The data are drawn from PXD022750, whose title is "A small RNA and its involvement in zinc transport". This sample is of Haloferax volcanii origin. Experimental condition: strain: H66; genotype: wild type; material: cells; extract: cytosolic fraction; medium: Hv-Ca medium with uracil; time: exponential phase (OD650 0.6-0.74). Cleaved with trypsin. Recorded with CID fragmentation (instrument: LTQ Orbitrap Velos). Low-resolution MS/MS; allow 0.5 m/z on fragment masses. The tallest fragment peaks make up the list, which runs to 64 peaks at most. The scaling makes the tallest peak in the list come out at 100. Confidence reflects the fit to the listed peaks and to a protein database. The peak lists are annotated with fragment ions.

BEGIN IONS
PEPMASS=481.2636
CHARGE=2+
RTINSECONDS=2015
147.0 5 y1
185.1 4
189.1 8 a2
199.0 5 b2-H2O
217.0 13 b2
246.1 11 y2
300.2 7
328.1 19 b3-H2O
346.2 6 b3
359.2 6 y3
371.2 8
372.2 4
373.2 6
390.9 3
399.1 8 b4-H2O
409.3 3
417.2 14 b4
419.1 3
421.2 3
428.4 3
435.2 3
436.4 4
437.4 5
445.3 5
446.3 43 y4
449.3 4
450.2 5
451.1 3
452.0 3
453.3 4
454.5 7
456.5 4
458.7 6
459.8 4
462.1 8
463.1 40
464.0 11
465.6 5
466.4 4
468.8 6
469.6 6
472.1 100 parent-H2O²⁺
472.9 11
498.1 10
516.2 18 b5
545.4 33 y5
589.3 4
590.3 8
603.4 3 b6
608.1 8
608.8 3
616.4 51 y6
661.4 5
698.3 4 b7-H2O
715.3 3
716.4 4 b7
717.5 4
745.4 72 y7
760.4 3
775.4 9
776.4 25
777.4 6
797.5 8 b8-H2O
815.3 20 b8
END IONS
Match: DTEAVSLVK 99%
PTMs: none
Calculated monoisotopic mass: 960.5128 Da
Matched intensity: 62%
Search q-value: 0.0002
Order taken from the database: D1-T2